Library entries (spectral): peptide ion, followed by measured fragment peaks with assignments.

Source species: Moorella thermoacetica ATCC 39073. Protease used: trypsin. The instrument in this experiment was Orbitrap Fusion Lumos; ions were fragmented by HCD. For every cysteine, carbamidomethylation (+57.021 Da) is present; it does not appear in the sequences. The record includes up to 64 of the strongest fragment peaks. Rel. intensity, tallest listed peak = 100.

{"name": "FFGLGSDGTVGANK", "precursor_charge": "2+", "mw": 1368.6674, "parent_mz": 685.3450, "ms2": [[110.071, 9], [120.081, 89, "imm(F)"], [129.103, 16, "y(1)-H2O"], [130.086, 7, "y(1)-NH3"], [136.076, 17], [143.118, 13], [147.113, 10, "y(1)"], [157.133, 10], [171.113, 10], [173.129, 7, "internal TV-CO"], [175.119, 22], [178.234, 7], [178.254, 20], [185.129, 11], [185.165, 8], [201.123, 9, "internal TV"], [233.165, 64], [240.134, 8], [261.159, 83, "y(2)"], [267.149, 100, "a(2)"], [268.167, 11], [270.180, 11], [284.196, 21], [295.144, 40, "b(2)"], [332.195, 10, "y(3)"], [344.200, 7], [352.166, 64, "b(3)"], [355.272, 11], [374.245, 13], [383.265, 8], [385.247, 12], [389.215, 36, "y(4)"], [437.263, 10], [488.283, 15, "y(5)"], [489.719, 7], [559.316, 6], [594.300, 47], [646.353, 27, "y(7)"], [654.327, 6], [654.817, 7], [655.326, 8], [662.831, 13], [663.337, 18], [675.825, 10], [676.333, 19, "p-H2O²⁺"], [709.327, 54], [758.417, 67], [761.378, 16, "y(8)"], [824.355, 29], [848.408, 23, "y(9)"], [872.466, 15], [887.452, 31], [905.432, 96, "y(10)"], [925.401, 55], [978.426, 12], [986.529, 32], [996.438, 85], [1012.549, 16], [1018.518, 13, "y(11)"], [1057.527, 8, "y(12)-H2O"], [1075.539, 86, "y(12)"], [1086.597, 6], [1109.522, 38, "b(12)"], [1222.604, 6, "y(13)"]]}
Conf.: 99%

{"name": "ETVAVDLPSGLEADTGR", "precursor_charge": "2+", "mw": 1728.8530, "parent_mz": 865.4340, "ms2": [[110.072, 3], [111.385, 3], [129.103, 4], [143.118, 4, "internal VA-CO"], [159.092, 4], [171.114, 6, "internal VA"], [175.119, 14, "y(1)"], [178.249, 23], [195.077, 4], [200.104, 4], [201.125, 3, "internal TV"], [211.146, 3, "internal LP"], [213.087, 13, "b(2)-H2O"], [231.099, 6, "b(2)"], [266.151, 3], [286.142, 9, "internal AVD"], [294.144, 11], [300.157, 6, "internal GLE"], [312.155, 22, "b(3)-H2O"], [319.175, 7], [330.167, 12, "b(3)"], [333.188, 27, "y(3)"], [383.193, 13, "b(4)-H2O"], [385.212, 4, "internal VAVD"], [401.205, 10, "b(4)"], [429.202, 3, "internal LEAD"], [433.215, 4], [437.200, 4], [455.202, 4], [482.265, 6, "b(5)-H2O"], [500.279, 3, "b(5)"], [501.745, 4, "y(10)²⁺"], [504.253, 4], [519.255, 6, "y(5)"], [575.286, 3], [597.279, 3, "b(6)-H2O"], [615.304, 3, "b(6)"], [665.259, 7], [670.311, 3], [789.429, 8], [794.302, 4], [796.403, 3], [818.402, 6, "y(8)"], [847.378, 13], [848.394, 3], [856.429, 3, "p-H2O²⁺"], [888.496, 8], [905.447, 3, "y(9)"], [920.931, 3], [984.479, 5, "y(10)-H2O"], [985.458, 4, "y(10)-NH3"], [1002.486, 100, "y(10)"], [1003.505, 21], [1020.458, 3], [1070.009, 5], [1102.599, 14], [1115.573, 29, "y(11)"], [1212.621, 4], [1230.597, 46, "y(12)"], [1231.629, 5], [1329.660, 15, "y(13)"], [1400.693, 12, "y(14)"], [1416.722, 4], [1417.695, 3]]}
Conf.: 99%

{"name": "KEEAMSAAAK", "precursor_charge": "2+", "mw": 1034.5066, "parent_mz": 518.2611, "ms2": [[129.103, 100, "y(1)-H2O"], [130.087, 24, "y(1)-NH3"], [147.113, 32, "y(1)"], [155.118, 3], [195.113, 4], [200.140, 6, "y(2)-H2O"], [201.087, 4, "internal EA"], [213.124, 9], [218.150, 29, "y(2)"], [222.124, 4], [230.114, 5, "internal SAA"], [240.135, 17, "b(2)-H2O"], [241.118, 8, "b(2)-NH3"], [258.145, 7, "b(2)"], [259.093, 4, "internal EE"], [272.102, 3], [289.188, 22, "y(3)"], [290.117, 4, "internal AMS"], [301.151, 6, "internal SAAA"], [312.119, 5, "internal EEA-H2O"], [330.130, 9, "internal EEA"], [341.145, 4], [343.143, 3], [360.225, 12, "y(4)"], [361.154, 5, "internal AMSA"], [367.162, 4], [369.178, 5, "b(3)-H2O"], [370.160, 4, "b(3)-NH3"], [387.187, 4, "b(3)"], [401.150, 3], [412.178, 3], [432.191, 5], [441.199, 4, "b(4)-NH3"], [443.160, 3], [447.257, 21, "y(5)"], [454.175, 4], [458.225, 4, "b(4)"], [470.188, 5], [472.188, 5], [490.198, 4], [501.234, 3], [509.748, 13, "p-NH3²⁺"], [541.225, 3], [543.225, 5], [561.233, 5], [578.298, 14, "y(6)"], [589.268, 4, "b(5)"], [601.226, 3], [619.237, 3], [649.335, 21, "y(7)"], [658.289, 5, "b(6)-H2O"], [676.298, 5, "b(6)"], [690.276, 3], [729.326, 3, "b(7)-H2O"], [730.312, 3, "b(7)-NH3"], [747.336, 13, "b(7)"], [760.369, 6, "y(8)-H2O"], [778.378, 39, "y(8)"], [800.362, 3, "b(8)-H2O"], [801.352, 3, "b(8)-NH3"], [818.373, 11, "b(8)"], [889.410, 10, "b(9)"], [907.421, 42, "y(9)"], [917.404, 3]]}
Conf.: 99%